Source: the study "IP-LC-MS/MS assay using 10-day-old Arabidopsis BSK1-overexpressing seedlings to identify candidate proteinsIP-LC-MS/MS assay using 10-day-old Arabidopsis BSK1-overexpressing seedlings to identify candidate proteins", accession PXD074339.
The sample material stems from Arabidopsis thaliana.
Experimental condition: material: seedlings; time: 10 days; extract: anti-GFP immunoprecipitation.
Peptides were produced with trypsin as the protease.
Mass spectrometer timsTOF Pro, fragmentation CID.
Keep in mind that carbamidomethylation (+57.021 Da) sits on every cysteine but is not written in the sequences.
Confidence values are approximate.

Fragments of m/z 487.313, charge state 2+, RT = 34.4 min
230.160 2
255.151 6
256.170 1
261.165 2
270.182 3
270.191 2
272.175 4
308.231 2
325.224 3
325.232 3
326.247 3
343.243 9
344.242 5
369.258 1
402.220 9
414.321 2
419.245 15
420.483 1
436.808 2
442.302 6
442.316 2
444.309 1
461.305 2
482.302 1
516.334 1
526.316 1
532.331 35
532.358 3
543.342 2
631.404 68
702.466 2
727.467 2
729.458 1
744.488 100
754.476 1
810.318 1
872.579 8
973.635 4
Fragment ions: 272.175 -> y2, 419.245 -> y3, 532.331 -> y4, 631.404 -> y5, 744.488 -> y6, 872.579 -> y7, 343.243 -> b3, 442.302 -> b4, 702.466 -> b6, 255.151 -> y2-17, 402.220 -> y3-17, 727.467 -> y6-17, 325.224 -> b3-18, 973.635 -> prec, 261.165 -> internal-IF, 326.247 -> internal-LVI
First choice: TKLVIFPR [very strong]
Molecular formula: C47H80N12O10; Calculated mass: 972.6120 Da; Bonds covered: 6 of 7; Neutral mass: 972.611 Da